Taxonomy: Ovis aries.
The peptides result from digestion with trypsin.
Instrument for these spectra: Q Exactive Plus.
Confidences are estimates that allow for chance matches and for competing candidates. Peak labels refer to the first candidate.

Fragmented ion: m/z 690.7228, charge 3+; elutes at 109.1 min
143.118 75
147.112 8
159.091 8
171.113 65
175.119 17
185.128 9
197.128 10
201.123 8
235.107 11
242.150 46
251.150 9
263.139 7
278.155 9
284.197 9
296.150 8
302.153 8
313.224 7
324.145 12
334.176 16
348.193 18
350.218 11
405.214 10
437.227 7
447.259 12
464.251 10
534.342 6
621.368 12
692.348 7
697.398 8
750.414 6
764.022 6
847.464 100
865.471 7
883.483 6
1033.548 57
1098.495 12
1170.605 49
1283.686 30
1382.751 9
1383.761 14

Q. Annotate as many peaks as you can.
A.
| m/z | ion |
|---|---|
| 175.119 | y1 |
| 621.368 | y5 |
| 750.414 | y6 |
| 847.464 | y7 |
| 1033.548 | y8 |
| 1170.605 | y9 |
| 1283.686 | y10 |
| 1382.751 | y11 |
| 865.471 | y14++ |
| 171.113 | b2 |
| 242.150 | b3 |
| 143.118 | a2 |
| 185.128 | internal LA |
| 235.107 | internal YA |
| 251.150 | internal LH |
| 263.139 | internal VY |
| 284.197 | internal LAV |
| 296.150 | internal HW-CO |
| 324.145 | internal HW |
| 334.176 | internal AVY |
| 348.193 | internal YAI |
| 350.218 | internal VLH |
| 405.214 | internal AVYA |
| 437.227 | internal LHW |
| 447.259 | internal LAVY |
| 159.091 | imm(W) |
| 1383.761 | y11 13C |

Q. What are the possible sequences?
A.
- GLAVYAIVLHWPEYGILR (99%)

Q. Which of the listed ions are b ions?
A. b2 and b3.

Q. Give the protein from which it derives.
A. UDP-N-acetylglucosamine 4-epimerase (JEQ12_010107, A0A836AP42), residues 67 to 84; the same sequence is also encoded elsewhere (other genes: 1).